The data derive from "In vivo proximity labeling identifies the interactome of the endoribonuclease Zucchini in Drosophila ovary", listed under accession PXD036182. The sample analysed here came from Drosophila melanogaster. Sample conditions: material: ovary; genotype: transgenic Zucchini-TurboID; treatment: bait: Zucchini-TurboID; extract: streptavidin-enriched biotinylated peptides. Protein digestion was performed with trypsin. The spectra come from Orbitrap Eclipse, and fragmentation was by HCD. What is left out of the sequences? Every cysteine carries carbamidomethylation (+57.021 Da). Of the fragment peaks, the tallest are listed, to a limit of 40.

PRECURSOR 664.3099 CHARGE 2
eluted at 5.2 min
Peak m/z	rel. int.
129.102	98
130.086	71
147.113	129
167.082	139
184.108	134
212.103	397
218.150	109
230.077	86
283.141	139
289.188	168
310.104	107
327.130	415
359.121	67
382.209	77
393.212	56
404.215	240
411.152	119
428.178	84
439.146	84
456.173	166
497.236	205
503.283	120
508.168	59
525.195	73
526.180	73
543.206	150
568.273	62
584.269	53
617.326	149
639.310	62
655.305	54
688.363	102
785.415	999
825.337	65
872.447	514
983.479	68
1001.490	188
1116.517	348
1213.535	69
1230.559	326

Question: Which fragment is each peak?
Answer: y1-H2O at 129.102, y1-NH3 at 130.086, y1 at 147.113, a2 at 184.108, b2 at 212.103, y2 at 218.150, ND internal at 230.077, PAN internal at 283.141, y3 at 289.188, b3-NH3 at 310.104, b3 at 327.130, NDE internal at 359.121, PANV internal at 382.209, y8 2+ at 393.212, y4 at 404.215, a4 at 428.178, b4-NH3 at 439.146, b4 at 456.173, PANVD internal at 497.236, y5 at 503.283, b5-H2O at 525.195, b5-NH3 at 526.180, b5 at 543.206, PANVDA internal at 568.273, y6 at 617.326, prec-H2O 2+ at 655.305, y7 at 688.363, y8 at 785.415, b8 at 825.337, y9 at 872.447, y10-H2O at 983.479, y10 at 1001.490, y11 at 1116.517, y12-NH3 at 1213.535, y12 at 1230.559

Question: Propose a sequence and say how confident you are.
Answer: PNDESPANVDAAK
How sure: confident, 99%
Competing matches: n/a